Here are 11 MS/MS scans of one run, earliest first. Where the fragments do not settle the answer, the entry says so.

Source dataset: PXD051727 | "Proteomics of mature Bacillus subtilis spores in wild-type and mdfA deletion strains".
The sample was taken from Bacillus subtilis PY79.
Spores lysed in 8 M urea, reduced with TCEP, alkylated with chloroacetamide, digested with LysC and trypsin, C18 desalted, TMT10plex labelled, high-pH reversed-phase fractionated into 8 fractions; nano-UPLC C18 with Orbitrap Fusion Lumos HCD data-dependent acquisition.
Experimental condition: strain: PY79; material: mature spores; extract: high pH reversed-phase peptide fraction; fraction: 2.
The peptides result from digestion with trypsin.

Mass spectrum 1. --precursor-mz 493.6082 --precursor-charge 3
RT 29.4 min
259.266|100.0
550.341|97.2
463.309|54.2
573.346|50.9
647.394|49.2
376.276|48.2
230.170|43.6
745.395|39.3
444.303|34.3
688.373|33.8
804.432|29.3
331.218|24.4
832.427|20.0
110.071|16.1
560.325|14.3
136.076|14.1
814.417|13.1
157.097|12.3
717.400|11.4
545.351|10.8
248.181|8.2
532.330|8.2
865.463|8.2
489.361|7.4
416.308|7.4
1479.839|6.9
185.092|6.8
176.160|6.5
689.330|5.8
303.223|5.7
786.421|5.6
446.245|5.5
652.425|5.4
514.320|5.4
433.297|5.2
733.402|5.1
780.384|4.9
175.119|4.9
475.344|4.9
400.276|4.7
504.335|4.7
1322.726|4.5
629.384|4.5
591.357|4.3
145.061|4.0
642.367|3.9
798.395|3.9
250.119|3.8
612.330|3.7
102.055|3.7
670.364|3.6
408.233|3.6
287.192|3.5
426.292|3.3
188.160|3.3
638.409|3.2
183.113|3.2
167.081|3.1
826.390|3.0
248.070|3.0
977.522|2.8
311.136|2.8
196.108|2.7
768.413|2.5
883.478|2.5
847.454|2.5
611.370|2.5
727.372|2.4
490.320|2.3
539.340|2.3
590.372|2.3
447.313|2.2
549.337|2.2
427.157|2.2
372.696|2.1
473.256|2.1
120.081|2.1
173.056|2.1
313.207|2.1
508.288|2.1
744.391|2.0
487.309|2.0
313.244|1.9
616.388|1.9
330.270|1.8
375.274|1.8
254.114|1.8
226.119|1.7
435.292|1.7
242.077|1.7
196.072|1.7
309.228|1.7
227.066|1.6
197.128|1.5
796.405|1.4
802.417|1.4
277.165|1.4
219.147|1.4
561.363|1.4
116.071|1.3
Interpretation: (+229.16)-TLEN(+0.98)GSPSSK(+229.16)
How sure: high
Modified residues: a TMT 6/10/11-plex tag on the N-terminus, deamidation on N4 and a TMT 6/10/11-plex tag on K10; Stretches of unproven order: none
Fragment annotation:
376.276: y1
463.309: y2
550.341: y3
647.394: y4
331.218: b1
444.303: b2
573.346: b3
688.373: b4
745.395: b5
832.427: b6
532.330: y3-H2O
629.384: y4-H2O
717.400: y5-NH3
426.292: b2-H2O
670.364: b4-H2O
814.417: b6-H2O
303.223: a1
416.308: a2
545.351: a3
804.432: a6
145.061: int(GS)
157.097: int(SP-CO)
167.081: int(SP-H2O)
173.056: int(N(+0.98)G)
185.092: int(SP)
102.055: imm. E
230.170: intact tag

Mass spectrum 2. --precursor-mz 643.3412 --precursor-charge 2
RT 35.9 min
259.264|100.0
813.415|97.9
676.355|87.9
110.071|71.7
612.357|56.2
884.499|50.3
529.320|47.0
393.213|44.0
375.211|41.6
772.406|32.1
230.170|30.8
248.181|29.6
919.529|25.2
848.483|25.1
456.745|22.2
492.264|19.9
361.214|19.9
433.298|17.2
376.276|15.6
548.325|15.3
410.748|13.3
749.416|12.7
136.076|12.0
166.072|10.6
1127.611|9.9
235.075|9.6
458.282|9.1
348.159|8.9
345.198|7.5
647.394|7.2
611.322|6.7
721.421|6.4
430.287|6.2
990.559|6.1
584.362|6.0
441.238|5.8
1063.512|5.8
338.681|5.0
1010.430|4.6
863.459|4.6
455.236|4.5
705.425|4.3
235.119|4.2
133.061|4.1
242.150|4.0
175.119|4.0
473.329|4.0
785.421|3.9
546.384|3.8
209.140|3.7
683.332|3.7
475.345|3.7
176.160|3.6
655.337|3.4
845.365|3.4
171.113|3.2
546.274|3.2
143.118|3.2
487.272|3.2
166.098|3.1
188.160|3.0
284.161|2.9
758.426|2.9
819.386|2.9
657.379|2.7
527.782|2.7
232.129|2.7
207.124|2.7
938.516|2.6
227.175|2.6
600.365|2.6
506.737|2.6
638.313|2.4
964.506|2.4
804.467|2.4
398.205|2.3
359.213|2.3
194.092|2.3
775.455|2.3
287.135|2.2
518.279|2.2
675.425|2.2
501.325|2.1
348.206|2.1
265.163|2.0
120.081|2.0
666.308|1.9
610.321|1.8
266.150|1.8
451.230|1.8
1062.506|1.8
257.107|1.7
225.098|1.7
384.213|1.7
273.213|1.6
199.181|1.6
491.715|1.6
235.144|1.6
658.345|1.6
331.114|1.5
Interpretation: (+229.16)-DIAM(+15.99)HVAAVN
How sure: high
Modified residues: a TMT 6/10/11-plex tag on the N-terminus and oxidation on M4; Stretches of unproven order: none
Fragment annotation:
133.061: y1
232.129: y2
345.198: b1
458.282: b2
529.320: b3
676.355: b4
813.415: b5
456.745: b6++
492.264: b7++
527.782: b8++
612.357: b4-CH4SO
658.345: b4-H2O
749.416: b5-CH4SO
398.205: b5-H2O++
848.483: b6-CH4SO
990.559: b8-CH4SO
430.287: a2
501.325: a3
785.421: a5
242.150: int(VAA)
110.071: imm. H
230.170: intact tag

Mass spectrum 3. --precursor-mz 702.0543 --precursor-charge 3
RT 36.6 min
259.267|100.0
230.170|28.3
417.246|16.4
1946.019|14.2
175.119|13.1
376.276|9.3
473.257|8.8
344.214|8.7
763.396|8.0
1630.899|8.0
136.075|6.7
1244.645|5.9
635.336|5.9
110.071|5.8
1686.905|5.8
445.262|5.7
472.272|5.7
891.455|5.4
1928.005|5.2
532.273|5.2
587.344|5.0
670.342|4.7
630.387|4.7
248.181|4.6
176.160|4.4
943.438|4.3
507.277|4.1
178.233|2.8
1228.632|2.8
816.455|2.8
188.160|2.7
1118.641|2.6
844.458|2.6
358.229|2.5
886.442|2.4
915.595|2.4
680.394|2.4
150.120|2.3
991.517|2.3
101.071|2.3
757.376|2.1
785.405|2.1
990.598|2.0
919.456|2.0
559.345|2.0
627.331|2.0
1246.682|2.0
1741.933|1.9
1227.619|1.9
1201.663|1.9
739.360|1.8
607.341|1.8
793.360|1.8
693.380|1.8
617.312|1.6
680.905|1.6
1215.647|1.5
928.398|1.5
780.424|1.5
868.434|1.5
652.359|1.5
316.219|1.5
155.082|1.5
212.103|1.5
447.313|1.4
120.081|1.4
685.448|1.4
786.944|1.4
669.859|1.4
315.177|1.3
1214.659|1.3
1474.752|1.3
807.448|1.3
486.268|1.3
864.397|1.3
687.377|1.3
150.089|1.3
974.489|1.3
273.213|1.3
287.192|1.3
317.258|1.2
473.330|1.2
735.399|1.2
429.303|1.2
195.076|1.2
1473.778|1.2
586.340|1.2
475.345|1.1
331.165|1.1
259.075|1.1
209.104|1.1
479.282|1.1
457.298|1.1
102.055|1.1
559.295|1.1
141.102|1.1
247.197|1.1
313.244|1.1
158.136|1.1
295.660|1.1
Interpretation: (+229.16)-NEPGTGTVSAAK(+229.16)DLER selected as M+1
How sure: high
Modified residues: a TMT 6/10/11-plex tag on the N-terminus and a TMT 6/10/11-plex tag on K12; Stretches of unproven order: P3-G4, T5-G6, S9-K12, L14-E15
Fragment annotation:
175.119: y1
417.246: y3
532.273: y4
1118.641: y8
1630.899: y14
344.214: b1
473.257: b2
627.331: b4
785.405: b6
886.442: b7
1686.905: b13
472.272: y6-NH3++
1741.933: y15-H2O
868.434: b7-H2O
316.219: a1
102.055: imm. E
230.170: intact tag

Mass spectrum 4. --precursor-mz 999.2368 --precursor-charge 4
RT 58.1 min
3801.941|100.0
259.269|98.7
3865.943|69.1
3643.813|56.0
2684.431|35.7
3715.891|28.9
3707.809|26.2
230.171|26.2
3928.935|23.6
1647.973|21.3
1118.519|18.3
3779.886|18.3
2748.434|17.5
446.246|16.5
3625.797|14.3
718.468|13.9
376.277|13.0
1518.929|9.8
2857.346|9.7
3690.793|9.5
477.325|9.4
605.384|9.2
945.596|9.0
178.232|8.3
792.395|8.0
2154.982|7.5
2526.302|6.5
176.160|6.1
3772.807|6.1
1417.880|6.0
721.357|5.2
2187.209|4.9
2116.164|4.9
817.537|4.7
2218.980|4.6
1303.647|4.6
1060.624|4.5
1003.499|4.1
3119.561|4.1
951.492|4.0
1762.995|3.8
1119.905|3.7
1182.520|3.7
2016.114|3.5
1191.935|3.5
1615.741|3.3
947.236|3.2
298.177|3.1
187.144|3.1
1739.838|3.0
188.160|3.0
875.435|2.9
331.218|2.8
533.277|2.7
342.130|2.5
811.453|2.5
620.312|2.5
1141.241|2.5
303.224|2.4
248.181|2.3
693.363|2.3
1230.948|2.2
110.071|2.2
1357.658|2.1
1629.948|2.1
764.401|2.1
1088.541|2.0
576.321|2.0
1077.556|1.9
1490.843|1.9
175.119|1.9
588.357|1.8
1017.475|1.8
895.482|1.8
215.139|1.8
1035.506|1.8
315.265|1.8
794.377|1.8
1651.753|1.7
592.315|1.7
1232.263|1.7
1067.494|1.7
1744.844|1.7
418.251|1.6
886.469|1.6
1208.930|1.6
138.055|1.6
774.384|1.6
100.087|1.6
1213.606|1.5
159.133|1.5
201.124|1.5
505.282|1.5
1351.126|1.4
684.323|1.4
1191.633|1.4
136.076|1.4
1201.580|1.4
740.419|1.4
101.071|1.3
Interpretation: (+229.16)-TDSSTAM(+15.99)QDMREEAMQ(+0.98)AADETK(+229.16)DQVLQMK(+229.16) selected as M+1
How sure: low
Next best: (+229.16)-TDSSTAM(+15.99)QDMREEAMQAADETK(+229.16)DQ(+0.98)VLQMK(+229.16) selected as M+1 (low)
Fragment annotation, assuming the first:
376.277: y1
331.218: b1
446.246: b2
533.277: b3
620.312: b4
721.357: b5
792.395: b6
1067.494: b8
1182.520: b9
774.384: b6-H2O
875.435: b7-CH4SO
1118.519: b9-CH4SO
303.224: a1
418.251: a2
505.282: a3
592.315: a4
693.363: a5
764.401: a6
101.071: imm. Q
230.171: intact tag

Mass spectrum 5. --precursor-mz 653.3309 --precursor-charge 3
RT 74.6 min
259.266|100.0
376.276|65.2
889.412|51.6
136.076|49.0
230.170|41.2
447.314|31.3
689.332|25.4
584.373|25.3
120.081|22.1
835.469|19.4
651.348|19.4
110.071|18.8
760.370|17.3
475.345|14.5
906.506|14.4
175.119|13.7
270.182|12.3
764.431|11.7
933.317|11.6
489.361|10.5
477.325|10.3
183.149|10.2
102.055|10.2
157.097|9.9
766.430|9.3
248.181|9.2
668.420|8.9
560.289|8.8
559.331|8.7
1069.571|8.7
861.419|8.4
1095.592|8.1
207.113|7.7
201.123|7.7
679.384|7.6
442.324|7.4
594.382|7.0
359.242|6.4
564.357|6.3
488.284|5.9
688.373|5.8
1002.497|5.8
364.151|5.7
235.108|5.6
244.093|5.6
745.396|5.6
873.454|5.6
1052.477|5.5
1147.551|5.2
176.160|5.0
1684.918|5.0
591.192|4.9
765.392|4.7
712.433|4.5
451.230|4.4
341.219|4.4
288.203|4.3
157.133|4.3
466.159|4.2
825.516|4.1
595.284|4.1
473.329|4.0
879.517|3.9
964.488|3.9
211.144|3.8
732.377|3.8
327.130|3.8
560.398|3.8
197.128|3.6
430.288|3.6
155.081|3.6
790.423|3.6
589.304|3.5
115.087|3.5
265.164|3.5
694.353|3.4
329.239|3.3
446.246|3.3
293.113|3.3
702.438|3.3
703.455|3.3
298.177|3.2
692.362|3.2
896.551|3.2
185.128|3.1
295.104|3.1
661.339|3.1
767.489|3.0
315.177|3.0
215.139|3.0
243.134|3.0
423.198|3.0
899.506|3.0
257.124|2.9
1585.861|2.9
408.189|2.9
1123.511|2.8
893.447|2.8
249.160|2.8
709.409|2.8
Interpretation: (+229.16)-TN(+0.98)NEAEYAALYEAIR
How sure: fairly high
Next best: (+229.16)-TNN(+0.98)EAEYAALYEAIR (very low)
The peaks do not settle the modification site.
Modified residues: a TMT 6/10/11-plex tag on the N-terminus and deamidation on N2; Stretches of unproven order: T1-N2
Fragment annotation, assuming the first:
175.119: y1
288.203: y2
359.242: y3
488.284: y4
651.348: y5
764.431: y6
835.469: y7
906.506: y8
1069.571: y9
446.246: b2
560.289: b3
689.332: b4
760.370: b5
889.412: b6
1052.477: b7
1123.511: b8
661.339: a4
732.377: a5
861.419: a6
364.151: int(AEY)
102.055: imm. E
136.076: imm. Y
230.170: intact tag

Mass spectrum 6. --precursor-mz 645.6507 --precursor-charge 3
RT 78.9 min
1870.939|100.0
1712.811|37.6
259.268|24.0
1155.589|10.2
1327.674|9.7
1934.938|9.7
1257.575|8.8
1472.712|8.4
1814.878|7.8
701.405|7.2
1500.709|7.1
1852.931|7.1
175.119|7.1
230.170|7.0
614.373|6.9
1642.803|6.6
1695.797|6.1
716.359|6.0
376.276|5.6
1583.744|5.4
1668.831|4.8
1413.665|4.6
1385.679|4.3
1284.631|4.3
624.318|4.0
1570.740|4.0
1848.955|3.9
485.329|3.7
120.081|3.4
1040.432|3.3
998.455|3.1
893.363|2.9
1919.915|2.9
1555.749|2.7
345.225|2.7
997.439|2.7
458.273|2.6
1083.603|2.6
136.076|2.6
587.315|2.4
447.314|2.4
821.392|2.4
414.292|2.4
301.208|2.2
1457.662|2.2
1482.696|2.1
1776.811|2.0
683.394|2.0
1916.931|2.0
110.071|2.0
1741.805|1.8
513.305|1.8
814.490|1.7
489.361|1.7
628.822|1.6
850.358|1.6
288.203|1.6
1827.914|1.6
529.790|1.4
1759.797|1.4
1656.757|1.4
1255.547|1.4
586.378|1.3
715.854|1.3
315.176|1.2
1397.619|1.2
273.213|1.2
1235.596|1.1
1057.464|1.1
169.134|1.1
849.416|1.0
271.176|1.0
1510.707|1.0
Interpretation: (+229.16)-ALAESIFGDEESM(+15.99)IR, carrying a sodium ion in place of a proton (+21.982 Da) at an undetermined site
How sure: fairly high
Fragment annotation:
175.119: y1
288.203: y2
301.208: b1
414.292: b2
485.329: b3
614.373: b4
701.405: b5
814.490: b6
1155.589: b9
1284.631: b10
1413.665: b11
1500.709: b12
271.176: y2-NH3
458.273: y4-CH4SO
587.315: y5-CH4SO
716.359: y6-CH4SO
1057.464: y9-CH4SO
1257.575: y11-CH4SO
1457.662: y13-CH4SO
1570.740: y14-CH4SO
683.394: b5-H2O
1482.696: b12-H2O
1583.744: b13-CH4SO
273.213: a1
586.378: a4
1385.679: a11
1472.712: a12
624.318: prec-CH4SO+++
1934.938: prec
120.081: imm. F
230.170: intact tag

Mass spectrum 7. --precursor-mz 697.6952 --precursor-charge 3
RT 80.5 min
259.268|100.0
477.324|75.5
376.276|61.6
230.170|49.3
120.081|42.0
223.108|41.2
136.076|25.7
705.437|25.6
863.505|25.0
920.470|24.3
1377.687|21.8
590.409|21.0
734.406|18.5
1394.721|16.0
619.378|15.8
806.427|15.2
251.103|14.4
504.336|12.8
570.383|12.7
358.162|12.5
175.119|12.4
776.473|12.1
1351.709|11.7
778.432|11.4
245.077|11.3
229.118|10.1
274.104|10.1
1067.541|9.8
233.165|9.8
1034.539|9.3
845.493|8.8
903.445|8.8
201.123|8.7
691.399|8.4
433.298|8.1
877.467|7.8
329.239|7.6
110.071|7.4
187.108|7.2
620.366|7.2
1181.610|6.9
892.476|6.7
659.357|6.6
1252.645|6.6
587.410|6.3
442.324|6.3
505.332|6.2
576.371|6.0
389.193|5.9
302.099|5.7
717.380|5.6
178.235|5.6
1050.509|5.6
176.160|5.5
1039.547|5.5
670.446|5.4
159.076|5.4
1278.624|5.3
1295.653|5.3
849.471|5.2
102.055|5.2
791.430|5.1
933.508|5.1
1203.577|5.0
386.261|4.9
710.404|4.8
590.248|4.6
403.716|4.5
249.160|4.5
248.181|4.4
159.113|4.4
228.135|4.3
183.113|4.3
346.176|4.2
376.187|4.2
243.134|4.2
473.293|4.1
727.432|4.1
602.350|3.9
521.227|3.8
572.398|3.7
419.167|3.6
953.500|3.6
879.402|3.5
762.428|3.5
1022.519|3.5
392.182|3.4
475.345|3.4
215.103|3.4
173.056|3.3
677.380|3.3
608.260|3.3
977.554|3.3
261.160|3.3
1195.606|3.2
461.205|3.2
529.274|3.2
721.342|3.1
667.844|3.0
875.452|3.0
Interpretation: SYLDELYGTSVSADLTK(+229.16)
How sure: high
Modified residues: a TMT 6/10/11-plex tag on K17; Stretches of unproven order: S1-Y2, L3-E5, Y7-V11
Fragment annotation:
376.276: y1
477.324: y2
590.409: y3
705.437: y4
776.473: y5
863.505: y6
251.103: b2
608.260: b5
721.342: b6
572.398: y3-H2O
845.493: y6-H2O
346.176: b3-H2O
461.205: b4-H2O
590.248: b5-H2O
223.108: a2
274.104: int(SAD)
358.162: int(LDE)
392.182: int(YLD)
521.227: int(YLDE)
102.055: imm. E
136.076: imm. Y
230.170: intact tag

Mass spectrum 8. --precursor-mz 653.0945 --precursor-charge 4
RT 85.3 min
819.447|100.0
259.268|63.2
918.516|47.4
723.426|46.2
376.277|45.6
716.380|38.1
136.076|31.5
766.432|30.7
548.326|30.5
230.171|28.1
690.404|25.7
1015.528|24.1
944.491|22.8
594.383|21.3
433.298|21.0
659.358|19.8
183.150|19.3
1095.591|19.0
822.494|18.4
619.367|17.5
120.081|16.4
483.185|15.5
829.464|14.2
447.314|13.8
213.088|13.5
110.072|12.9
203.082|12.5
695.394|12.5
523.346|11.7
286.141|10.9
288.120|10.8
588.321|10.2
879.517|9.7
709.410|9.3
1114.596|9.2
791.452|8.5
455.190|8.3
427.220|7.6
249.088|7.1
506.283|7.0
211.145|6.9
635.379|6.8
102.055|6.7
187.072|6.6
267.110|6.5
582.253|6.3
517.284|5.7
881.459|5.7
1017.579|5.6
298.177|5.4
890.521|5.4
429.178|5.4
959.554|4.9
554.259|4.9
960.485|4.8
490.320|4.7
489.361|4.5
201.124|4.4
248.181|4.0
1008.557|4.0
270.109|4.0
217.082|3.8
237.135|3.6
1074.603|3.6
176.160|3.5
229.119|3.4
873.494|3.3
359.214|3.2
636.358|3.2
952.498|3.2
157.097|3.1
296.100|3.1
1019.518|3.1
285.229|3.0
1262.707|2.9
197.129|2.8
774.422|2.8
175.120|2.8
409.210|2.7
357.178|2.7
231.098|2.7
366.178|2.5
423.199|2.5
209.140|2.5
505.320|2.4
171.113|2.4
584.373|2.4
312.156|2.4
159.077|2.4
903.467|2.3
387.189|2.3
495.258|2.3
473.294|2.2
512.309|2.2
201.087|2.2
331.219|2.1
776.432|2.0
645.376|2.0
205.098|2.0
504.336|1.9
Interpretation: (+229.16)-TADAAGLDAVVLGDGTADAFN(+0.98)GK(+229.16) selected as M+1
How sure: fairly high
Modified residues: a TMT 6/10/11-plex tag on the N-terminus, deamidation on N21 and a TMT 6/10/11-plex tag on K23; Stretches of unproven order: A2-D3, V11-T16
Fragment annotation:
376.277: y1
433.298: y2
548.326: y3
695.394: y4
766.432: y5
881.459: y6
952.498: y7
331.219: b1
517.284: b3
588.321: b4
659.358: b5
716.380: b6
829.464: b7
944.491: b8
1015.528: b9
1114.596: b10
270.109: int(TAD-H2O)
286.141: int(GLD)
288.120: int(TAD)
357.178: int(AGLD)
120.081: imm. F
230.171: intact tag

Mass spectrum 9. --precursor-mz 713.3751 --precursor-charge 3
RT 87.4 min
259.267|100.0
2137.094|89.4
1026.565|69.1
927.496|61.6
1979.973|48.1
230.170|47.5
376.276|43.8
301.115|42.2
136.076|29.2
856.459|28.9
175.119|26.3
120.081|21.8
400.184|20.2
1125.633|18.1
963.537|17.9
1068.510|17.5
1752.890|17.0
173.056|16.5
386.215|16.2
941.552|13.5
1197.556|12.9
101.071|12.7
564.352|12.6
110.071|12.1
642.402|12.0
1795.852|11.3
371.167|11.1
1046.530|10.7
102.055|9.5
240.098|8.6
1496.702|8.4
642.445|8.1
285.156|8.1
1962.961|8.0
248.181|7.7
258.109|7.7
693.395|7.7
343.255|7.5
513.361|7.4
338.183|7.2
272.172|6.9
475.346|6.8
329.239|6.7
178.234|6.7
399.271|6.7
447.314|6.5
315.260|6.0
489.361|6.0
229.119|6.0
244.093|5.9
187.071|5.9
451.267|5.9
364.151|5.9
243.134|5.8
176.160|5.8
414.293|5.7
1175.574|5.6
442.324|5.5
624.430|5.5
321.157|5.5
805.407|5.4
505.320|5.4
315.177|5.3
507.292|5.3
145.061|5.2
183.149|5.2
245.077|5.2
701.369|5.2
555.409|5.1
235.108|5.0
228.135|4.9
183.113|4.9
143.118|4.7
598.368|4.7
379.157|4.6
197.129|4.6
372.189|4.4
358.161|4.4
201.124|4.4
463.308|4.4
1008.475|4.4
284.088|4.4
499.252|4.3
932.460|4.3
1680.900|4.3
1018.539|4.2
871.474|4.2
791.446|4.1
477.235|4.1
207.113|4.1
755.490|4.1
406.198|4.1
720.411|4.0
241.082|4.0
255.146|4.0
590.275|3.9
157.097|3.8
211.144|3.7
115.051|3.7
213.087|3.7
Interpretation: (+229.16)-IAVELADEPIFTSDNPR with a sodium ion in place of a proton (+21.982 Da) (unlocalised)
How sure: fairly high
Fragment annotation:
175.119: y1
272.172: y2
386.215: y3
1068.510: y9
1197.556: y10
1496.702: y13
1795.852: y16
343.255: b1
414.293: b2
513.361: b3
642.402: b4
755.490: b5
941.552: b7
1752.890: b14
255.146: y2-NH3
590.275: y10-H2O++
315.260: a1
102.055: imm. E
120.081: imm. F
230.170: intact tag

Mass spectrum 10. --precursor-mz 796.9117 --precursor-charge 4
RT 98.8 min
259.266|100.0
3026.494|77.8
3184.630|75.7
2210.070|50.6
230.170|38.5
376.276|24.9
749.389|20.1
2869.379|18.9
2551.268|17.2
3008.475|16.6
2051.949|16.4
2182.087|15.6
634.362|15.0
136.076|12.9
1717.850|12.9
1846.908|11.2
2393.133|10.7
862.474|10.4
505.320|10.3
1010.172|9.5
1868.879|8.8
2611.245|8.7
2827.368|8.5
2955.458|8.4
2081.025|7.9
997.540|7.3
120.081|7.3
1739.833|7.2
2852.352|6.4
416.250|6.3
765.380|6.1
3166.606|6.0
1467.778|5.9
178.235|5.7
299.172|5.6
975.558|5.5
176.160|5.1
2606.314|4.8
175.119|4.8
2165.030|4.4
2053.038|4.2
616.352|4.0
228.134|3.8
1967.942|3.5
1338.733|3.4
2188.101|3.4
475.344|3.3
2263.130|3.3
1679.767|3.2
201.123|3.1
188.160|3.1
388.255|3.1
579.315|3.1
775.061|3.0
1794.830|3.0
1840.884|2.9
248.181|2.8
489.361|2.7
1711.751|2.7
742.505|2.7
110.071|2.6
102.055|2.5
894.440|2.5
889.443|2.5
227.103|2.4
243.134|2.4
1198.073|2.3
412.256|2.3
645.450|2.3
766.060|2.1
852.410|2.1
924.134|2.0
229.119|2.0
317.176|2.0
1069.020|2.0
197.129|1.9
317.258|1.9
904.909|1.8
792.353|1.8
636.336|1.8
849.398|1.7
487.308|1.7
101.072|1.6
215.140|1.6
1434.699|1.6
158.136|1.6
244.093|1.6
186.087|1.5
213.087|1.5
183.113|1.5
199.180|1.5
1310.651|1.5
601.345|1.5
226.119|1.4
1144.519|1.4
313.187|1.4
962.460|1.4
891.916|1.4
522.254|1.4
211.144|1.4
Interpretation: (+229.16)-WYGESYEK(+229.16)TDEVLEIIDEEK(+229.16) + a sodium ion in place of a proton (+21.982 Da) (site open)
How sure: fairly high
Fragment annotation:
376.276: y1
505.320: y2
634.362: y3
749.389: y4
862.474: y5
975.558: y6
1467.778: y10
2606.314: y18
416.250: b1
579.315: b2
636.336: b3
765.380: b4
852.410: b5
1144.519: b7
1717.850: b10
1868.879: b11
1967.942: b12
2081.025: b13
2210.070: b14
2551.268: b17
487.308: y2-H2O
616.352: y3-H2O
388.255: a1
1840.884: a11
2053.038: a13
2182.087: a14
3184.630: prec
102.055: imm. E
136.076: imm. Y
230.170: intact tag

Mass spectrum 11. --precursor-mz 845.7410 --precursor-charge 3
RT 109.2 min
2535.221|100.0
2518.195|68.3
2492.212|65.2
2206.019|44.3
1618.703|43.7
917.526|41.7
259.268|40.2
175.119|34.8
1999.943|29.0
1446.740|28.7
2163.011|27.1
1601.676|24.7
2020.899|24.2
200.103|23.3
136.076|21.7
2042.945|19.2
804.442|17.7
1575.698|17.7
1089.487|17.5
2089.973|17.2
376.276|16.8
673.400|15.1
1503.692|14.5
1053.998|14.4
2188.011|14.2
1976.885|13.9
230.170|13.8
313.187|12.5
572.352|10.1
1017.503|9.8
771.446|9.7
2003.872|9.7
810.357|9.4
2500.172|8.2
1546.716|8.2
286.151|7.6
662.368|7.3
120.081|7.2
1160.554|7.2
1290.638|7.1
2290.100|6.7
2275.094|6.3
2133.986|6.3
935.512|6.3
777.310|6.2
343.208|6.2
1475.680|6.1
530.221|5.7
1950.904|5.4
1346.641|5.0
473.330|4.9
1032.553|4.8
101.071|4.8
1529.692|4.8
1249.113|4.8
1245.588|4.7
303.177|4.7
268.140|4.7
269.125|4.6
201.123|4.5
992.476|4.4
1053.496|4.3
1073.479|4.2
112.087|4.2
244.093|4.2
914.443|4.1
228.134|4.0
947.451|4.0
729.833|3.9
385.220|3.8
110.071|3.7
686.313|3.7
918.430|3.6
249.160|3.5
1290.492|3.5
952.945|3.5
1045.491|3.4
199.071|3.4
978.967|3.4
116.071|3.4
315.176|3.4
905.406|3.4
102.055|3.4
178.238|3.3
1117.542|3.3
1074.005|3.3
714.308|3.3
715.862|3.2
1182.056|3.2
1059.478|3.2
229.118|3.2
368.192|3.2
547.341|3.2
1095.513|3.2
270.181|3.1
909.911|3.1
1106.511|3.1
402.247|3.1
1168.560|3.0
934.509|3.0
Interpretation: no peptide assigned